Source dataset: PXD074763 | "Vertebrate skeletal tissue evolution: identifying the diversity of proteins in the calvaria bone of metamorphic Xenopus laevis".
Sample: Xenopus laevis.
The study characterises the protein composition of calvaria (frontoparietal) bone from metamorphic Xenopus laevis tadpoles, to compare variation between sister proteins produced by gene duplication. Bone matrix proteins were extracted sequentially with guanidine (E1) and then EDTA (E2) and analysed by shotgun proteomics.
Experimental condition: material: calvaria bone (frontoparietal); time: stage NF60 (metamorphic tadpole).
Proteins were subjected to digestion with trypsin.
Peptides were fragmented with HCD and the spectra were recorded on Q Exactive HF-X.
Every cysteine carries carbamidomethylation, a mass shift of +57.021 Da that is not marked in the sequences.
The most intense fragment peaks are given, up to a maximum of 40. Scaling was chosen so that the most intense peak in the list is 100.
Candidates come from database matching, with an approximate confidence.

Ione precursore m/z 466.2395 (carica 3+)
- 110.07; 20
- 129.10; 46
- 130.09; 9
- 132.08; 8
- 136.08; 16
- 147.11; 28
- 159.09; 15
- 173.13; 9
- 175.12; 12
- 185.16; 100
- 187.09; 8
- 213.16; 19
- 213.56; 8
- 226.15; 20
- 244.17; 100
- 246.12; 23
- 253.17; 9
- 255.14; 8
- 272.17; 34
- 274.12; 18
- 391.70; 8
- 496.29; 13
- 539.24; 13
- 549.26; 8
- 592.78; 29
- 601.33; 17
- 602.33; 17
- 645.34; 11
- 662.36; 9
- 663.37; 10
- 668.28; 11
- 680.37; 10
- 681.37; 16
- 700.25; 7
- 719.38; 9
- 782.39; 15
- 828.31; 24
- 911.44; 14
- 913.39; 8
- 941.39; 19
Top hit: LVSWEHCQIPK
ID confidence: firm
Mods: only the fixed ones
Error: -0.2 ppm
Bond coverage: 7 of 10
Protein match: Hepatocyte growth factor activator (hgfac.L, A0A974DXW0)
Organism: Xenopus laevis
Neutral mass: 1395.697 Da
Peak identities:
mz,ion
147.11,y1
244.17,y2
645.34,y5
782.39,y6
391.70,y6²⁺
911.44,y7
549.26,y8²⁺
592.78,y9²⁺
213.16,b2
129.10,y1-H2O
130.09,y1-NH3
226.15,y2-H2O
185.16,a2
246.12,SW-CO internal
274.12,SW internal
539.24,HCQI internal
110.07,H immonium
159.09,W immonium